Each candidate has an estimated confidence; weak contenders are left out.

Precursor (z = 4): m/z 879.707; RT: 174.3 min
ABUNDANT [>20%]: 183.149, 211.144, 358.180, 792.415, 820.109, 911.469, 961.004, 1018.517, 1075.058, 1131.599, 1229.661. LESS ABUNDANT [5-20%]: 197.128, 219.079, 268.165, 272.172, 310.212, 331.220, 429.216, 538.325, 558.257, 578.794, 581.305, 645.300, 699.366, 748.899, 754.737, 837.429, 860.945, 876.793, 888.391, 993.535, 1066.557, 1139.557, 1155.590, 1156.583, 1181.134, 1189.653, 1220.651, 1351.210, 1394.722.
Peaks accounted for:
y2 +RR	331.220
y13	1156.583
y13 2+	578.794
y15 2+ +QL	699.366
y16 2+ +V	748.899
y17 2+ +S	792.415
y18 2+ +H	860.945
y19 2+ +T	911.469
y20 2+ +V	961.004
y21 2+ +D	1018.517
y22 2+ +L	1075.058
y23 2+ +I	1131.599
y23 3+	754.737
y24 2+ +V	1181.134
y25 2+ +P	1229.661
y25 3+	820.109
y27 2+ +GW	1351.210
y28 2+ +S	1394.722
b3 +GLP	268.165
y3-NH3	429.216
y13-NH3	1139.557
int. LP-CO	183.149
int. PV	197.128
int. LP	211.144
int. M(ox)A	219.079
int. PVI	310.212
int. PIM(ox)	358.180
int. PVILD	538.325
int. PIM(ox)AE	558.257
Leading candidate: GLPIM(ox)AESGWPVILDVTHSVQLPGAGAGVSGGDRR, 0.90
Mods: oxidation on M5; Theoretical neutral mass: 3514.7991 Da; Explained intensity: 87%; Bond coverage: 16 of 34; Taxon: Chlorobaculum tepidum; Observed mass: 3514.799 Da; Order not fixed by the main ion series: G1-P3, I4-E7, G9-W10, Q21-L22, P23-D33

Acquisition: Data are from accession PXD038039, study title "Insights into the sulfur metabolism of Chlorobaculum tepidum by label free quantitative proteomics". Species sampled: Chlorobaculum tepidum TLS. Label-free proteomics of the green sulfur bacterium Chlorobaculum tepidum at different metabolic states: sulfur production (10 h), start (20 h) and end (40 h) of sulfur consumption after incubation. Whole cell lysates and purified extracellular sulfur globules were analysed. The sample: material: whole cell lysate; time: 40 hours post incubation. Proteins were digested with trypsin. The experiment used HCD for fragmentation.